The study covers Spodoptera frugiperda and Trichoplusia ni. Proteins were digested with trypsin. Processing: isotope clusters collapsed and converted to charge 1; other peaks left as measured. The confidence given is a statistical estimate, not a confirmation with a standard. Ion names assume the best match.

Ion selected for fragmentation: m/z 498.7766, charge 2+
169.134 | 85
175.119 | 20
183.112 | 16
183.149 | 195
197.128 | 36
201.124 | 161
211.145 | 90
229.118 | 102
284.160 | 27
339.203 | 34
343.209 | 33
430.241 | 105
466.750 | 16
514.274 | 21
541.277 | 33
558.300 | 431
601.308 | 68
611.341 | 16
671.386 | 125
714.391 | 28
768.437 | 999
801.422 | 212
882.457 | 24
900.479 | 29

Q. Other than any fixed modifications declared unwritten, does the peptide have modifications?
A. No.

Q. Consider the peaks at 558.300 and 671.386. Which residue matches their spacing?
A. The spacing comes out at 113.086. That corresponds to leucine or isoleucine (L/I), residue mass 113.084.

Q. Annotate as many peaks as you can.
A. 175.119 is y1 +R | 343.209 is y3 +PA | 430.241 is y4 +S | 558.300 is y5 +Q | 671.386 is y6 +I | 768.437 is y7 +P | 229.118 is b2 +VE | 541.277 is y5-NH3 | 201.124 is a2 | 183.149 is internal PI-CO | 211.145 is internal PI | 339.203 is internal PIQ

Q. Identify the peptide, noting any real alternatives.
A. VEPIQSPAR
How sure: 0.99
Competing matches: none close

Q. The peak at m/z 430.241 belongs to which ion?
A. You are looking at y4 at m/z 430.241, which corresponds to the last 4 residues (SPAR), charge 1+.

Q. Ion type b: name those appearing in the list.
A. b2.

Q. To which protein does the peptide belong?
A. Protein shuttle craft (LOC113492111, A0A7E5VAD5, Trichoplusia ni), residues 432 to 440.